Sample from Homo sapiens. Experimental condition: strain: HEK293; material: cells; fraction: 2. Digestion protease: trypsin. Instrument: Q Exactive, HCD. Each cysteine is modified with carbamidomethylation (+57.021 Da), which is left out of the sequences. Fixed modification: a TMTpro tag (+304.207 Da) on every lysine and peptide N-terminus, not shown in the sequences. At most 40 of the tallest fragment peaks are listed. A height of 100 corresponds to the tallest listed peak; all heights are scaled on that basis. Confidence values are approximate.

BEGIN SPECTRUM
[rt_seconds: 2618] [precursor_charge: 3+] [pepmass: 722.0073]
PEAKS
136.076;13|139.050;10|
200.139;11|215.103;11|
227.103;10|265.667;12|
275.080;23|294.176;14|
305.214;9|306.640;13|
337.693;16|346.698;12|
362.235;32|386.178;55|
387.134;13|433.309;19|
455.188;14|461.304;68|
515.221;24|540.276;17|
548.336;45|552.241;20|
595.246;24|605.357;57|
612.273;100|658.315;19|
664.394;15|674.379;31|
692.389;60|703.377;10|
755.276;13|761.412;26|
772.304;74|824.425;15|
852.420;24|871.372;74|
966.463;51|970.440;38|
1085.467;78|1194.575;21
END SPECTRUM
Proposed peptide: GVSGSCNIDVVCPEGD[Dehydrated]GR - fairly high
Matched intensity: 84% | Bonds covered: 14 of 17 | Source protein: Protease 1 (P15636) | Protein positions: 206-223 | Organism: Achromobacter lyticus | Precursor neutral mass: 2163.000 Da | Stretches of unproven order: G15-R18
Fragment assignments: 612.273 -> y6; 1085.467 -> y10; 772.304 -> y7; 871.372 -> y8; 461.304 -> b2; 692.389 -> b5; 605.357 -> b4; 386.178 -> y4; 966.463 -> b7; 548.336 -> b3; 970.440 -> y9; 362.235 -> b1; 674.379 -> b5-H2O; 852.420 -> b6; 515.221 -> y5; 595.246 -> y6-NH3; 275.080 -> int(CN); 1194.575 -> b9; 433.309 -> a2; 664.394 -> a5; 824.425 -> a6; 387.134 -> int(CPE); 755.276 -> y7-NH3; 306.640 -> y6 2+; 215.103 -> int(DV); 227.103 -> int(PE); 305.214 -> whole tag